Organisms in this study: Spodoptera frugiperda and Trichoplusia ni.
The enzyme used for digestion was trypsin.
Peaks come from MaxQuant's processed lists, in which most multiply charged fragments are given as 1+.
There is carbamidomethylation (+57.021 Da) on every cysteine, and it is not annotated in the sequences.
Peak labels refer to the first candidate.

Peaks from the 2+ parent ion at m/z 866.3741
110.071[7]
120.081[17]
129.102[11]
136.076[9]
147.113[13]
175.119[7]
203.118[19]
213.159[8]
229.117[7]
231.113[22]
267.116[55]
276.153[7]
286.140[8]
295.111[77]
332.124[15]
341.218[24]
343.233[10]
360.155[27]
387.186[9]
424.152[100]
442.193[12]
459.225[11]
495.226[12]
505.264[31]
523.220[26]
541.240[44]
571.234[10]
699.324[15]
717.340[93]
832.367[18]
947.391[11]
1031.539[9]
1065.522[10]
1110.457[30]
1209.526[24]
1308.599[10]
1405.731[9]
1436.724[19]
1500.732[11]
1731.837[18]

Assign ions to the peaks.
424.152 -> b3; 717.340 -> y6; 295.111 -> b2; 267.116 -> a2; 505.264 -> y4; 1110.457 -> y9; 360.155 -> b3-CH4SO; 523.220 -> b4; 1209.526 -> y10; 231.113 -> b2-CH4SO; 832.367 -> y7; 120.081 -> immonium F; 699.324 -> y6-H2O; 147.113 -> y1; 442.193 -> int. PDTQ; 495.226 -> a4; 947.391 -> y8; 459.225 -> b4-CH4SO; 129.102 -> y1-H2O; 571.234 -> int. PDTQE; 1308.599 -> y11; 387.186 -> y3-NH3; 136.076 -> immonium Y; 276.153 -> y2; 229.117 -> int. EV

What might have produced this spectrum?
M[Oxidation]FEVVYDDPDTQEK
Reliability: near certain

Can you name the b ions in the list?
b2, b3 and b4.

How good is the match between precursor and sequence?
By calculation the m/z is 866.3745, which means an error of -0.5 ppm.

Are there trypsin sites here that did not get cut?
It has none.

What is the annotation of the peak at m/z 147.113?
The peak at m/z 147.113 belongs to y1, i.e. the last residue (K), charge 1+.